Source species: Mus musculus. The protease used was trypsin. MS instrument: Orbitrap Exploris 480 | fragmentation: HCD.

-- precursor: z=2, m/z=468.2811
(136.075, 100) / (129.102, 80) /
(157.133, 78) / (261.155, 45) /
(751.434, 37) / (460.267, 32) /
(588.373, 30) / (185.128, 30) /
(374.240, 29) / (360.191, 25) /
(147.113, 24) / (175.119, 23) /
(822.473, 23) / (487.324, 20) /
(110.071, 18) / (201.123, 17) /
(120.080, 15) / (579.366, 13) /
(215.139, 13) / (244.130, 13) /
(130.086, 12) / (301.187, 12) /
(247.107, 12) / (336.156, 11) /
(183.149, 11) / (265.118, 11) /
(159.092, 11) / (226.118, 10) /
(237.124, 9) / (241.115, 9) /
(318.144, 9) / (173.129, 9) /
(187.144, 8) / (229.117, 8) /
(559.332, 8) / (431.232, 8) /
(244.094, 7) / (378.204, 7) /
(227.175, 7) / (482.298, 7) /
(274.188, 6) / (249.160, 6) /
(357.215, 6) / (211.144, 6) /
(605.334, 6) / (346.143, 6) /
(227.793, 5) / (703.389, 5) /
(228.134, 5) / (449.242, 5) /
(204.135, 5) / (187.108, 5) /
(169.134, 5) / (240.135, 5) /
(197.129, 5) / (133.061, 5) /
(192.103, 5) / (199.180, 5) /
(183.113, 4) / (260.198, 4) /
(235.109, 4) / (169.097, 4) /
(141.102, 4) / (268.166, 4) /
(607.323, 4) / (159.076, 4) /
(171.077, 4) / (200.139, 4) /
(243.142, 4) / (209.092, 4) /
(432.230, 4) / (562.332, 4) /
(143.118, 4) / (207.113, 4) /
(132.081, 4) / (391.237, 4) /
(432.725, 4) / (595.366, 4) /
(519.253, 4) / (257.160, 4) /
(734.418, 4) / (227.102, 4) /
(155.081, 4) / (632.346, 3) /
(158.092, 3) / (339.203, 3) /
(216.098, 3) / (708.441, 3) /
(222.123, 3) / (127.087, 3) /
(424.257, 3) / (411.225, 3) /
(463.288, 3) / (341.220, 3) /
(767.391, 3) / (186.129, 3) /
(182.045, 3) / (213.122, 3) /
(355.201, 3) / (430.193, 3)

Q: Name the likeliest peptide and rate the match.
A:
1. LAYTLLNK [high, 99%]

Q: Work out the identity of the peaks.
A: 136.075 [imm Y], 129.102 [y1-H2O], 157.133 [a2], 261.155 [y2], 751.434 [y6], 588.373 [y5], 185.128 [b2], 374.240 [y3], 360.191 [int(YTL-H2O)], 147.113 [y1], 822.473 [y7], 487.324 [y4], 215.139 [int(TL)], 244.130 [y2-NH3], 130.086 [y1-NH3], 247.107 [int(YT-H2O)], 336.156 [int(AYT)], 265.118 [int(YT)], 237.124 [int(YT-CO)], 318.144 [int(AYT-H2O)], 187.144 [int(TL-CO)], 431.232 [b4-H2O], 378.204 [int(YTL)], 227.175 [int(LL)], 357.215 [y3-NH3], 228.134 [int(LN)], 449.242 [b4], 197.129 [int(TL-H2O)], 199.180 [int(LL-CO)], 235.109 [int(AY)], 200.139 [int(LN-CO)], 207.113 [int(AY-CO)], 341.220 [int(LLN)], 186.129 [b2 isotope]

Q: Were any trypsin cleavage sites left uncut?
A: None present.

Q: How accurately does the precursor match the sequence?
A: By calculation the m/z is 468.2817, which means an error of -1.2 ppm.